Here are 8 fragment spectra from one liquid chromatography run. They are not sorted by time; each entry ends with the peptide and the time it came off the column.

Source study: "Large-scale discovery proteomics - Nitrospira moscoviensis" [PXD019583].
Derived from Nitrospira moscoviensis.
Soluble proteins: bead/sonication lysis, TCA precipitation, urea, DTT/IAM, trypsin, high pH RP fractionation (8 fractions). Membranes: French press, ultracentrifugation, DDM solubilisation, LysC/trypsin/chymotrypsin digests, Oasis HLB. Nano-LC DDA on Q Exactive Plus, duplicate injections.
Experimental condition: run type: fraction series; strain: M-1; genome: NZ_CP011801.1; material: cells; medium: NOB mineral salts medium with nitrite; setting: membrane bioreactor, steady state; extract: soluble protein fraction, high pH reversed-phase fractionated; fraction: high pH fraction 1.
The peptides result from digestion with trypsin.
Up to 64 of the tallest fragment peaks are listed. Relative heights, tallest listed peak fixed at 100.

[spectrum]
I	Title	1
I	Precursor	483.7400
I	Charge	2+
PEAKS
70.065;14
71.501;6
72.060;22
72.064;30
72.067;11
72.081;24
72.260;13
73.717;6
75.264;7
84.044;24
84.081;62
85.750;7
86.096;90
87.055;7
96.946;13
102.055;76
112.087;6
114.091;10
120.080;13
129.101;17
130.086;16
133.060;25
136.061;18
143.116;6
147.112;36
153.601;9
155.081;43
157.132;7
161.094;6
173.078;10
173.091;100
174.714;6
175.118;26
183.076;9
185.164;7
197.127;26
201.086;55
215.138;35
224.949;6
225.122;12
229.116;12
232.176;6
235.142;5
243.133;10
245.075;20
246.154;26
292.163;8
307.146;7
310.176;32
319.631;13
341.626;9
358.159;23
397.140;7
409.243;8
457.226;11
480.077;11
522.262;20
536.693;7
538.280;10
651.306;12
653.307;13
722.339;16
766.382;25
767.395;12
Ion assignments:
- 147.112: y1
- 310.176: y2
- 409.243: y3
- 538.280: y4
- 653.307: y5
- 766.382: y6
- 201.086: b2
- 129.101: y1-H2O
- 130.086: y1-NH3
- 292.163: y2-H2O
- 183.076: b2-H2O
- 173.091: a2
- 358.159: internal-ELD
- 457.226: internal-LDEV
- 72.081: imm(V)
- 84.044: imm(E-H2O)
- 84.081: imm(K-NH3)
- 86.096: imm(L/I)
- 102.055: imm(E)
Peptide call: AELDEVYK (99%)
RT: 33.5 min

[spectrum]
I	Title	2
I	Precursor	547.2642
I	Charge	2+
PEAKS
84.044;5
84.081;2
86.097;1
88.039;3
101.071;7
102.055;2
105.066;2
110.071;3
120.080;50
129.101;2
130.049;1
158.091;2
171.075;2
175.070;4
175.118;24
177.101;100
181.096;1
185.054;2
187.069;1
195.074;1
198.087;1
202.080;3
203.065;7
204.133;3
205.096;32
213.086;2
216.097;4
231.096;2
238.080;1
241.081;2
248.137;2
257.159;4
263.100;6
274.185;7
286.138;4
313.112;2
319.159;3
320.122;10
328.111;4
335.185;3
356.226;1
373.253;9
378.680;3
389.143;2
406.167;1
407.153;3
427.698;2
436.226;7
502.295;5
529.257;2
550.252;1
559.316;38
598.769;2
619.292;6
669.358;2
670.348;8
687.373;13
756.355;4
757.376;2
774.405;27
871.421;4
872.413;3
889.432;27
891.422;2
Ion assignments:
- 175.118: y1
- 274.185: y2
- 373.253: y3
- 502.295: y4
- 559.316: y5
- 687.373: y6
- 774.405: y7
- 889.432: y8
- 205.096: b2
- 320.122: b3
- 407.153: b4
- 158.091: y1-NH3
- 257.159: y2-NH3
- 356.226: y3-NH3
- 669.358: y6-H2O
- 670.348: y6-NH3
- 335.185: y6-H2O^2
- 757.376: y7-NH3
- 871.421: y8-H2O
- 872.413: y8-NH3
- 389.143: b4-H2O
- 177.101: a2
- 175.070: internal-DS-CO
- 185.054: internal-DS-H2O
- 187.069: internal-GE
- 198.087: internal-SQ-H2O
- 203.065: internal-DS
- 216.097: internal-SQ
- 263.100: internal-FD
- 286.138: internal-GEV
- 84.044: imm(E-H2O)
- 88.039: imm(D)
- 101.071: imm(Q)
- 102.055: imm(E)
- 120.080: imm(F)
Peptide call: GFDSQGEVVR (99%)
RT: 28.3 min

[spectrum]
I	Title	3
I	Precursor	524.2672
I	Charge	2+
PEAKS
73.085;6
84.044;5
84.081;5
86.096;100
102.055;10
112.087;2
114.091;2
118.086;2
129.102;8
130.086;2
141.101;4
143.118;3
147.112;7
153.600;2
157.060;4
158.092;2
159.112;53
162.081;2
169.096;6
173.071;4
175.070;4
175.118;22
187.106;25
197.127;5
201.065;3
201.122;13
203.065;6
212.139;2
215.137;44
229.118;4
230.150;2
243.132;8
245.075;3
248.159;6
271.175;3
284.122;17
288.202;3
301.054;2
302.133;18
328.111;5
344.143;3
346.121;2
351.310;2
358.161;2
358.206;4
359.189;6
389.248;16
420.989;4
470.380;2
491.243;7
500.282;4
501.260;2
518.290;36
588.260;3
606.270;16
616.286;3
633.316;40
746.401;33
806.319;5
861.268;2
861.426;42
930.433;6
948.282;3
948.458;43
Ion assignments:
- 175.118: y1
- 288.202: y2
- 389.248: y3
- 518.290: y4
- 633.316: y5
- 746.401: y6
- 861.426: y7
- 948.458: y8
- 187.106: b2
- 302.133: b3
- 158.092: y1-NH3
- 271.175: y2-NH3
- 500.282: y4-H2O
- 501.260: y4-NH3
- 616.286: y5-NH3
- 169.096: b2-H2O
- 284.122: b3-H2O
- 159.112: a2
- 175.070: internal-SD-CO
- 197.127: internal-TI-H2O
- 201.122: internal-DL-CO
- 203.065: internal-SD
- 215.137: internal-TI
- 229.118: internal-DL
- 245.075: internal-DE
- 328.111: internal-DET-H2O
- 344.143: internal-DLD
- 346.121: internal-DET
- 358.161: internal-LDE
- 84.044: imm(E-H2O)
- 86.096: imm(L/I)
- 102.055: imm(E)
- 112.087: imm(R-NH3)
Peptide call: VSDLDETIR (99%)
RT: 31.9 min

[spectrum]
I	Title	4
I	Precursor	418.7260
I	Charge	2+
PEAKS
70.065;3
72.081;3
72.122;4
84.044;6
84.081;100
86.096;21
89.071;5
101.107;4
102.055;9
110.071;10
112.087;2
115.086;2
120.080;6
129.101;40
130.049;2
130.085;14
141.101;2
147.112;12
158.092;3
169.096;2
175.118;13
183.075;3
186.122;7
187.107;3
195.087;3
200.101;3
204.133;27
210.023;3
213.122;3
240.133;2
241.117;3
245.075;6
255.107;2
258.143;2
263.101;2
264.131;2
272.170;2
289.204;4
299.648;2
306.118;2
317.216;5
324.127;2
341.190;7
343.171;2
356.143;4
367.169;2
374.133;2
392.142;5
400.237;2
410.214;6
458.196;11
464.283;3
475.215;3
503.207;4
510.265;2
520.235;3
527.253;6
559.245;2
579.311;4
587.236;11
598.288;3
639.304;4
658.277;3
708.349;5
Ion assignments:
- 147.112: y1
- 204.133: y2
- 317.216: y3
- 464.283: y4
- 579.311: y5
- 708.349: y6
- 258.143: b2
- 520.235: b4
- 129.101: y1-H2O
- 130.085: y1-NH3
- 186.122: y2-H2O
- 187.107: y2-NH3
- 240.133: b2-H2O
- 241.117: b2-NH3
- 356.143: b3-NH3
- 503.207: b4-NH3
- 101.107: a1
- 410.214: precursor-NH3^2
- 374.133: internal-EDF-H2O
- 392.142: internal-EDF
- 84.044: imm(E-H2O)
- 84.081: imm(K-NH3)
- 86.096: imm(L/I)
- 102.055: imm(E)
- 120.080: imm(F)
Peptide call: KEDFIGK (99%)
RT: 10.2 min

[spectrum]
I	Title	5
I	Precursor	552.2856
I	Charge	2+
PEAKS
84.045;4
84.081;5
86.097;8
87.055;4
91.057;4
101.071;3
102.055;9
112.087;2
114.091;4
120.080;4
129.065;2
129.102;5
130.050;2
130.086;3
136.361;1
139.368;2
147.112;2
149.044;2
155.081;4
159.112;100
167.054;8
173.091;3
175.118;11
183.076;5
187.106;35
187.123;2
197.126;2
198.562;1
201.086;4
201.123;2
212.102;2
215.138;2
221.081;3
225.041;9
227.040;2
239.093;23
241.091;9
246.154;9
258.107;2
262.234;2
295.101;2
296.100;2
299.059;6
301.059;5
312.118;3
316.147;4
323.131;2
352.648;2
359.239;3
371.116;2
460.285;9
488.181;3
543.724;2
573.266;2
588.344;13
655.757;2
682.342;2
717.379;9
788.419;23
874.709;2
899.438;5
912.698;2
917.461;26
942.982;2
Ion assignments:
- 175.118: y1
- 246.154: y2
- 359.239: y3
- 460.285: y4
- 588.344: y5
- 717.379: y6
- 788.419: y7
- 917.461: y8
- 187.106: b2
- 316.147: b3
- 159.112: a2
- 173.091: internal-EA-CO
- 183.076: internal-EA-H2O
- 197.126: internal-TL-H2O
- 201.086: internal-EA
- 215.138: internal-TL
- 258.107: internal-EQ
- 84.045: imm(E-H2O)
- 86.097: imm(L/I)
- 101.071: imm(Q)
- 102.055: imm(E)
- 112.087: imm(R-NH3)
Peptide call: SVEAEQTLAR (99%)
RT: 22.5 min

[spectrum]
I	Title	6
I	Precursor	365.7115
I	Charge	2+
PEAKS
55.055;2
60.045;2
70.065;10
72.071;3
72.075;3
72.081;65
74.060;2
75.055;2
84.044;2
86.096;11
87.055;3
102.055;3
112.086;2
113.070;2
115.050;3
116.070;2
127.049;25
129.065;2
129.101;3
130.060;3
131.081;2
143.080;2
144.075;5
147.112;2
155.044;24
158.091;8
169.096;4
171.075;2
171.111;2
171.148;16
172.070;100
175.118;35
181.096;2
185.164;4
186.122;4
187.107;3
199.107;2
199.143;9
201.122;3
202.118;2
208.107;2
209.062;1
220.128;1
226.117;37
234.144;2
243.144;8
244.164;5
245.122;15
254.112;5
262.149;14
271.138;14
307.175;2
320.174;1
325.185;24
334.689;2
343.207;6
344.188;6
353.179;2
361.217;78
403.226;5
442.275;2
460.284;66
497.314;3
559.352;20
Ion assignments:
- 175.118: y1
- 262.149: y2
- 361.217: y3
- 460.284: y4
- 559.352: y5
- 172.070: b2
- 271.138: b3
- 158.091: y1-NH3
- 245.122: y2-NH3
- 343.207: y3-H2O
- 344.188: y3-NH3
- 442.275: y4-H2O
- 155.044: b2-NH3
- 254.112: b3-NH3
- 353.179: b4-NH3
- 144.075: a2
- 243.144: a3
- 169.096: internal-VS-H2O
- 171.148: internal-VV-CO
- 187.107: internal-VS
- 199.143: internal-VV
- 60.045: imm(S)
- 72.081: imm(V)
- 87.055: imm(N)
- 112.086: imm(R-NH3)
Peptide call: GNVVVSR (99%)
RT: 5.7 min

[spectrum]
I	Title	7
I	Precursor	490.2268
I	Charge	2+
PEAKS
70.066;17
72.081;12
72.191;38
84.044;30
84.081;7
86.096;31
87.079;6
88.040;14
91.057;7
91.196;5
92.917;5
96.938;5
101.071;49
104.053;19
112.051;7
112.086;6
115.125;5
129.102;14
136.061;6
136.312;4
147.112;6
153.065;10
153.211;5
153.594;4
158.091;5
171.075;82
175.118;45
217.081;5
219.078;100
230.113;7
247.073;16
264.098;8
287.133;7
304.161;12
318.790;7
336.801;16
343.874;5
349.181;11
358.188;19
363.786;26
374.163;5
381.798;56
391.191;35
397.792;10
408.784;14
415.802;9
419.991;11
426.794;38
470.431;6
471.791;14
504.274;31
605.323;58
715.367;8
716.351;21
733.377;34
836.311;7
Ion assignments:
- 175.118: y1
- 304.161: y2
- 391.191: y3
- 504.274: y4
- 605.323: y5
- 733.377: y6
- 247.073: b2
- 158.091: y1-NH3
- 287.133: y2-NH3
- 374.163: y3-NH3
- 715.367: y6-H2O
- 716.351: y6-NH3
- 358.188: y6-H2O^2
- 88.040: a1
- 219.078: a2
- 217.081: internal-SE
- 230.113: internal-QT
- 84.044: imm(E-H2O)
- 86.096: imm(L/I)
- 101.071: imm(Q)
- 104.053: imm(M)
- 112.086: imm(R-NH3)
Peptide call: DMQTLSER (99%)
RT: 24.4 min

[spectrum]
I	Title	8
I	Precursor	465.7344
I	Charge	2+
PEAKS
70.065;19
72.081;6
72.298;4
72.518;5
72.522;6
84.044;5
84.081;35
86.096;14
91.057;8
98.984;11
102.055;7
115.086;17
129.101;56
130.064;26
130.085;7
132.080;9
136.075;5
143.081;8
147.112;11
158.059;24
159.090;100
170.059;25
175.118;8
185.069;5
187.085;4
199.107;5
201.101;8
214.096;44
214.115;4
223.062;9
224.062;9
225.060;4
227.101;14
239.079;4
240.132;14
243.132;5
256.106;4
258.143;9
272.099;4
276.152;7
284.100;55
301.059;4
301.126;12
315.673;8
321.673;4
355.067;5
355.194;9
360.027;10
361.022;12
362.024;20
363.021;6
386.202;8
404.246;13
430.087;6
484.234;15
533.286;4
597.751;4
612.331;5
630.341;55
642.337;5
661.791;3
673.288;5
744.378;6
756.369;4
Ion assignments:
- 147.112: y1
- 276.152: y2
- 404.246: y3
- 533.286: y4
- 630.341: y5
- 315.673: y5^2
- 744.378: y6
- 301.126: b2
- 129.101: y1-H2O
- 130.085: y1-NH3
- 258.143: y2-H2O
- 612.331: y5-H2O
- 284.100: b2-NH3
- 355.194: internal-PEK
- 484.234: internal-PEKE
- 70.065: imm(P)
- 84.044: imm(E-H2O)
- 84.081: imm(K-NH3)
- 102.055: imm(E)
- 159.090: imm(W)
Peptide call: WNPEKEK (99%)
RT: 7.8 min